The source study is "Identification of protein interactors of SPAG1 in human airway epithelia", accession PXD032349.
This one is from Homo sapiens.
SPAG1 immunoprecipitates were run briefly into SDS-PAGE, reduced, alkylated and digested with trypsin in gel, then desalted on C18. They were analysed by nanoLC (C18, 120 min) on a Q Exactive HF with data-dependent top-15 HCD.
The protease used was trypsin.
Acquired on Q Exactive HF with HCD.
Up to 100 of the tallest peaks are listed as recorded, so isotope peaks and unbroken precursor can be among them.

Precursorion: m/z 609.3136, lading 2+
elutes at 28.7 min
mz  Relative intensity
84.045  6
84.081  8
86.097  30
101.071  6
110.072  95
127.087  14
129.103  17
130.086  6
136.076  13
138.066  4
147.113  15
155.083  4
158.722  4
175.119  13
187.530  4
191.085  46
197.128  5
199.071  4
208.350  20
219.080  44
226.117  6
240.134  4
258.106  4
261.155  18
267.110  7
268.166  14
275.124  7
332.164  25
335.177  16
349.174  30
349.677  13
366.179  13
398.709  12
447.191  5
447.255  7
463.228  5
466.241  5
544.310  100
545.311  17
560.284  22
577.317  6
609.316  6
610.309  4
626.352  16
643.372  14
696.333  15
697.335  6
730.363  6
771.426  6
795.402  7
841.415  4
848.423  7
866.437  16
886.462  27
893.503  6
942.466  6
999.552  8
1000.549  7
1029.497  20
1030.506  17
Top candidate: M(ox)ALDQVPSVNK (very strong, 99%)
Modified residues: oxidation on M1 | Formula: C51H88N14O18S | Precursor error: +0.4 ppm | Explained intensity: 51% | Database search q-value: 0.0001 | From protein: Intraflagellar transport protein 88 homolog (IFT88, Q13099) | Position in protein: 258-268 | Species: Homo sapiens | Observed mass: 1216.613 Da | Order not shown by the fragments: M1-A2, S8-V9
Fragment assignments:
immonium Q-NH3 84.05
immonium K-NH3 84.08
immonium L/I 86.10
immonium Q 101.07
y1-H2O 129.10
y1-NH3 130.09
y1 147.11
b2-CH4SO 155.08
a2 191.09
int VP 197.13
b2 219.08
y2 261.16
b3-CH4SO 268.17
b3 332.16
b4 447.19
y4 447.26
y5 544.31
y5 isotope 545.31
p-CH4SO^2+ 577.32
p^2+ 609.32
y6-NH3 626.35
y6 643.37
y8 886.46
y9 999.55
y9 isotope 1000.55